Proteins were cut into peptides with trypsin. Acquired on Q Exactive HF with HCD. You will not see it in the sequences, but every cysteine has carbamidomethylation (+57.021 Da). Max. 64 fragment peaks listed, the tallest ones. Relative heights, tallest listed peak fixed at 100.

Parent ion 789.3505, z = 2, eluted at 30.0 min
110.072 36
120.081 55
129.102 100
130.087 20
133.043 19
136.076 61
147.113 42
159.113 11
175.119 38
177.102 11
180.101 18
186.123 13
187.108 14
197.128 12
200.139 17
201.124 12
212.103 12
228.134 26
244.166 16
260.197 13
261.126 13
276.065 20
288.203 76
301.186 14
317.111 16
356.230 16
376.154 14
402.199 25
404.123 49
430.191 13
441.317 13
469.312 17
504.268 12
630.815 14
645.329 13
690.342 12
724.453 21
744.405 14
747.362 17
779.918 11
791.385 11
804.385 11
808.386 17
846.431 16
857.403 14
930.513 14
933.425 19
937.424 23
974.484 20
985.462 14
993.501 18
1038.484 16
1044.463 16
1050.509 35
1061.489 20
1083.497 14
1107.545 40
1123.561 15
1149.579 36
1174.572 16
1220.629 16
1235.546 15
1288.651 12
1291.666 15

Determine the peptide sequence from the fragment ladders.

The precursor sits at m/z 789.3505 with charge 2+, so the neutral mass is 1576.686 Da.

y ladder (C-terminus first), start = water + proton (19.018):
y1 147.113: +128.095 = K
y2 260.197: +113.084 = L/I
y4 504.268: +244.071 = a gap consistent with D + E, or M(+15.99) + P
y5 690.342: +186.074 = W
y6 804.385: +114.043 = N
y7 933.425: +129.040 = E
y8 1061.489: +128.064 = Q
y9 1174.572: +113.083 = L/I
How far from the last y ion to MH+? 403.12 = an unassigned stretch

b ladder from the N-terminus, baseline proton = 1.007:
b2 276.065: +275.058 = a gap consistent with C(+57.02) + D
b3 404.123: +128.058 = Q

Putting the steps together: {275.058}QLQENW{244.071}LK. This is not a full sequence. Each L may be isoleucine.

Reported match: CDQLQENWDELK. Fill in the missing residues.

Gap 275.058 -> C(+57.02)D (275.058)
Gap 244.071 -> DE (244.070)
Its calculated mass is 1576.683 Da, and the precursor gives 1576.686.

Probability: 99%
Matched peaks: 147.113 [y1], 260.197 [y2], 504.268 [y4], 690.342 [y5], 804.385 [y6], 933.425 [y7], 1061.489 [y8], 1174.572 [y9], 276.065 [b2], 404.123 [b3], 129.102 [y1-18], 130.087 [y1-17], 1044.463 [y8-17], 133.043 [a1]
Likely co-fragmented peptide: KGVAINFVTNEDIR (2+, m/z 788.43): 175.119 [y1], 186.123 [b2], 288.203 [y2], 356.230 [b4], 469.312 [b5], 747.362 [y6], 846.431 [y7], 993.501 [y8], 1107.545 [y9], 1220.629 [y10], 1288.651 [b12], 1291.666 [y11]